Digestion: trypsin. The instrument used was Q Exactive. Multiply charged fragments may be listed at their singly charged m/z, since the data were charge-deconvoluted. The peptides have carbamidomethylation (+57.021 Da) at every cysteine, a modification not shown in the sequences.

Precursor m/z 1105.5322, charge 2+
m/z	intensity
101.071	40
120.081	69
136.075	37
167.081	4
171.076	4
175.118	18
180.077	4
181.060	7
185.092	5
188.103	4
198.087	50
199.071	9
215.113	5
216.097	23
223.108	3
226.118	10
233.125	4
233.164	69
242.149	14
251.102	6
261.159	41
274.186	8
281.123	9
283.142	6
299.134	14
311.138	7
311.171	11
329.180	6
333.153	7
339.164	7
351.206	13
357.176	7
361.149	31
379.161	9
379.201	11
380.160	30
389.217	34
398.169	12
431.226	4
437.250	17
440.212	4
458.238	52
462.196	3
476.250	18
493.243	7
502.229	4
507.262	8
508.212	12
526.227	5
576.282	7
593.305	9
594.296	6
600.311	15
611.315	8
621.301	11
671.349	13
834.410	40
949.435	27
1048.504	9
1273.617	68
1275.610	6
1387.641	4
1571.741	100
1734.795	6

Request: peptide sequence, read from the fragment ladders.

At charge 2+, a precursor m/z of 1105.5322 gives a neutral mass of 2209.050 Da.

y-ion series, C-terminus onward, starting at 19.018 (water plus a proton):
y1 175.118: +156.100 = R
y2 274.186: +99.068 = V
y3 437.250: +163.064 = Y
y4 600.311: +163.061 = Y
y5 671.349: +71.038 = A
y6 834.410: +163.061 = Y
y7 949.435: +115.025 = D
y8 1048.504: +99.069 = V
y10 1273.617: +225.113 = a gap, perhaps P + Q
y ion 1571.741: +298.124 = an unread stretch
y ion 1734.795: +163.054 = Y
Subtracting the last y ion from MH+: 475.26 = an unread stretch

b series | from N-terminus | start H+ (1.007):
b2 261.159: +260.152 = a gap, perhaps F + L/I
b3 389.217: +128.058 = Q
b4 476.250: +87.033 = S

So far the sequence reads <260.152>QSY<298.124><225.113>VDYAYYVR, with masses in place of the unread parts.

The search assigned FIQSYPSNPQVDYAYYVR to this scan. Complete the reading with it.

260.152 = FI (calculated 260.152)
298.124 = PSN (calculated 298.128)
225.113 = PQ (calculated 225.111)
Total: 2209.048 Da calculated, 2209.050 Da from the precursor.

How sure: confident
Ions assigned: imm. Q (101.07), imm. F (120.08), imm. Y (136.08), int PS-H2O (167.08), y1 (175.12), int PS (185.09), int QS-CO (188.10), int QS-H2O (198.09), int QS (216.10), int SY-CO (223.11), int PQ (226.12), a2 (233.16), int IQ (242.15), int SY (251.10), b2 (261.16), y2 (274.19), int PSN-H2O (281.12), int PSN (299.13), int IQS-H2O (311.17), int IQS (329.18), int QSY-H2O (361.15), int QSY (379.16), b3 (389.22), int YAY (398.17), y3 (437.25), int PQVD (440.21), b4-H2O (458.24), int YPSN (462.20), b4 (476.25), y4 (600.31), b5-H2O (621.30), y5 (671.35), y6 (834.41), y7 (949.44), y8 (1048.50), y10 (1273.62), y13 (1571.74), y14 (1734.80)